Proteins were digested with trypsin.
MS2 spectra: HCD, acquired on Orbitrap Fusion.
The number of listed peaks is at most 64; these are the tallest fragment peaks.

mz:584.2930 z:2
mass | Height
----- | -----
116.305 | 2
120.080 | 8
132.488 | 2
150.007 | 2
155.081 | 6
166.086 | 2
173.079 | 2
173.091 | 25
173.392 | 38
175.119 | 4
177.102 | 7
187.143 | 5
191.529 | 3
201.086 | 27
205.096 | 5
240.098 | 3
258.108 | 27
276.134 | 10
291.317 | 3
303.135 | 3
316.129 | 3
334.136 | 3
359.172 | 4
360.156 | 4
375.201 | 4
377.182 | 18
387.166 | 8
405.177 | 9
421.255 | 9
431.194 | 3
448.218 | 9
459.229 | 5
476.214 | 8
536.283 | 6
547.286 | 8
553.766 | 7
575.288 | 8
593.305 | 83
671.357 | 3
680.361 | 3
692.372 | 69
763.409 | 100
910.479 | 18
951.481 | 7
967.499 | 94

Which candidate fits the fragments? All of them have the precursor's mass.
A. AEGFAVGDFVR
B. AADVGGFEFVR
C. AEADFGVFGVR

The answer is A, AEGFAVGDFVR.

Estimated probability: 99%
Fragment ions: immonium F 120.080; a_2 173.091; y_1 175.119; int. GF-CO 177.102; b_2 201.086; int. GF 205.096; b_3-H2O 240.098; b_3 258.108; int. GFA 276.134; int. GFAV 375.201; a_4 377.182; b_4-H2O 387.166; b_4 405.177; y_3 421.255; a_5 448.218; b_5 476.214; y_4 536.283; a_6 547.286; b_6 575.288; y_5 593.305; y_6 692.372; y_7 763.409; y_8 910.479; y_9 967.499